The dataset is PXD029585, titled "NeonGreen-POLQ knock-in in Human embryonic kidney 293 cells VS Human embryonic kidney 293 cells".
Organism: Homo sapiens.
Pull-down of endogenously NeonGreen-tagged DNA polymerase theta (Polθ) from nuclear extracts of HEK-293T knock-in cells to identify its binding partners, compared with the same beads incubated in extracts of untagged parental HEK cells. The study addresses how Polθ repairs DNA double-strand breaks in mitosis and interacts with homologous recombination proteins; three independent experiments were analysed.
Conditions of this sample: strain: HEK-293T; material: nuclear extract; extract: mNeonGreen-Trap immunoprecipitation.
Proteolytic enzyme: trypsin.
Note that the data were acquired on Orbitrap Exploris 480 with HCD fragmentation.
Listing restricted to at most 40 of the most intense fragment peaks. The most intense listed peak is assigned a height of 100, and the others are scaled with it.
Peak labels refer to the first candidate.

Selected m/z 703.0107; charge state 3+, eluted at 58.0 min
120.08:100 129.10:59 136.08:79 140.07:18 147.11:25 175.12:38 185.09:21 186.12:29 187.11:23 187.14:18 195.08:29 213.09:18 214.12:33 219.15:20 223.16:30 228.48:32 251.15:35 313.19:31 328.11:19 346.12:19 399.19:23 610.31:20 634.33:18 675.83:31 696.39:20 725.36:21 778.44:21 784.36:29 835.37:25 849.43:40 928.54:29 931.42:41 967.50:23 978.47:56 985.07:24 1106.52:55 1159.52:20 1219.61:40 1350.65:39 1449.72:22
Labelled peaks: y1 = 175.12, y5 = 634.33, y7 = 849.43, y8 = 978.47, y9 = 1106.52, y10 = 1219.61, y10++ = 610.31, y11 = 1350.65, y11++ = 675.83, y12 = 1449.72, y12++ = 725.36, b3 = 346.12, b2-H2O = 213.09, b3-H2O = 328.11, int VNV = 313.19
Call: ETDVNVVMLQESQVCEKR
How sure: very high
Could also be: none close
Mods: none | Elemental formula: C86H147N25O32S2 | Mass error: +0.8 ppm | Share of listed intensity explained: 37% | Backbone bonds with an ion: 9 of 17 | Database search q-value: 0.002 | Protein match: Nuclear envelope integral membrane protein 1 (NEMP1, O14524) | Position in protein: 44-61 | Protein's organism: Homo sapiens | Precursor neutral mass: 2106.010 Da | Termini: one end was not made by the enzyme | Order taken from the database: E1-D3, V4-V6, S12-Q13, V14-K17